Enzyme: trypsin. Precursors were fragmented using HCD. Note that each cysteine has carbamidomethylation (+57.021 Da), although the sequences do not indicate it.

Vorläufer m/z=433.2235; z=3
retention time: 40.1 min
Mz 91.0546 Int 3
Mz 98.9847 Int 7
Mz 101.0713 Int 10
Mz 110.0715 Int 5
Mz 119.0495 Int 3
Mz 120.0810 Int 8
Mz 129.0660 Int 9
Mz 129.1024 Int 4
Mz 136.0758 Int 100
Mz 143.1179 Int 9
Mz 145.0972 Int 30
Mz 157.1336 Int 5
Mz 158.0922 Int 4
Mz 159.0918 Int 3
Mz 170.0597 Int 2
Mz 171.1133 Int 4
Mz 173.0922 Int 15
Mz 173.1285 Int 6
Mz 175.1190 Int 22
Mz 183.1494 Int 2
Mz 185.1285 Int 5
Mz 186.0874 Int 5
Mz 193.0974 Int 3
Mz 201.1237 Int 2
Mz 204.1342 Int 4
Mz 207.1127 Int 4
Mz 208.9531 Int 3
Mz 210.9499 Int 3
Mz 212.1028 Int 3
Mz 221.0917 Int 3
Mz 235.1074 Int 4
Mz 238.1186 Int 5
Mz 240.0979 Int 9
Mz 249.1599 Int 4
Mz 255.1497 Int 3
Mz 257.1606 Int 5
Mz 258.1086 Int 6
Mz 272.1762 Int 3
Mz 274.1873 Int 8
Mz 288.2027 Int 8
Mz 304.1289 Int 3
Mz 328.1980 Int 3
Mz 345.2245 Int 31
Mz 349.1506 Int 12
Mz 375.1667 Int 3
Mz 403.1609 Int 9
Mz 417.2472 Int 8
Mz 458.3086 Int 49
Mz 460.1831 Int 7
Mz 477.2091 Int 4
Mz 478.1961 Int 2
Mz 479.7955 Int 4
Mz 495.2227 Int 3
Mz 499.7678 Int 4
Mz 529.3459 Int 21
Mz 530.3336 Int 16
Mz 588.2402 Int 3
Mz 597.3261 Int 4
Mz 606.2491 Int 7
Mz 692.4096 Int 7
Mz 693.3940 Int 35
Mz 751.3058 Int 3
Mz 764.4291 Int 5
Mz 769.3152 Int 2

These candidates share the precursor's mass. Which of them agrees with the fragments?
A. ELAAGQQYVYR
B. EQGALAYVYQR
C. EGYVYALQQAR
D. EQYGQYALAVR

EQYGQYALAVR, labeled D. Match counts for b and y ions: 1 for A, 2 for B, 1 for C and 10 for D.

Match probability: 0.99
Labelled peaks:
175.12,y1
274.19,y2
345.22,y3
458.31,y4
529.35,y5
692.41,y6
258.11,b2
478.20,b4
606.25,b5
769.32,b6
158.09,y1-NH3
257.16,y2-NH3
328.20,y3-NH3
240.10,b2-H2O
403.16,b3-H2O
460.18,b4-H2O
588.24,b5-H2O
751.31,b6-H2O
143.12,int. AV-CO
157.13,int. AL-CO
171.11,int. AV
185.13,int. AL
186.09,int. GQ
193.10,int. YG-CO
207.11,int. YA-CO
221.09,int. YG
235.11,int. YA
349.15,int. QYG
477.21,int. QYGQ
101.07,Q immonium
136.08,Y immonium